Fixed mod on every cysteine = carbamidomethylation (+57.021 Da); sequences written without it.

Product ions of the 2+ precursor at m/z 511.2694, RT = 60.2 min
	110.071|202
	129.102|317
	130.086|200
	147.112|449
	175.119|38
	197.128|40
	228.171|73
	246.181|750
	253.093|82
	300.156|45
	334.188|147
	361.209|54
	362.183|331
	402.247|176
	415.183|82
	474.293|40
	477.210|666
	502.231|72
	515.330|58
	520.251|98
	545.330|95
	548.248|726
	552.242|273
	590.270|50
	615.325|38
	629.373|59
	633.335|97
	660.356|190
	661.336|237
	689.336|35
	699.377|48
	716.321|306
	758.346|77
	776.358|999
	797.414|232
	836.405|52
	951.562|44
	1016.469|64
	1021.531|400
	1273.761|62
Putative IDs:
1) [-17.0265]-QLHDALDVK	0.99
Formula: C45H72N12O15
Intensity explained: 83%
Cleavages seen: 7 of 8
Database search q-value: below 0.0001
Neutral mass: 1020.524 Da
Order not shown by the fragments: Q1-L2
Matched peaks:
| m/z | ion |
|---|---|
| 110.071 | immonium H |
| 129.102 | y1-H2O |
| 130.086 | y1-NH3 |
| 147.112 | y1 |
| 197.128 | a2 |
| 228.171 | y2-H2O |
| 246.181 | y2 |
| 253.093 | int. HD |
| 300.156 | int. DAL |
| 334.188 | a3 |
| 361.209 | y3 |
| 362.183 | b3 |
| 415.183 | int. DALD |
| 474.293 | y4 |
| 477.210 | b4 |
| 520.251 | a5 |
| 545.330 | y5 |
| 548.248 | b5 |
| 633.335 | a6 |
| 660.356 | y6 |
| 661.336 | b6 |
| 758.346 | b7-H2O |
| 776.358 | b7 |
| 797.414 | y7 |
| 1021.531 | precursor |
Further peaks fit a co-eluting peptide: ERTDVDVSNLGIGR (3+), giving y1 175.119, y4 402.247, y5 515.330, y6 629.373, b6 716.321, b9 1016.469

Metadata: Sample details: organism: Cuerna striata; material: spermatostyles (pooled from several males); extract: SDS-PAGE gel slice, in-gel tryptic digest; fraction: gel slice 2. Digestion enzyme: trypsin. The data come from Orbitrap Fusion Lumos.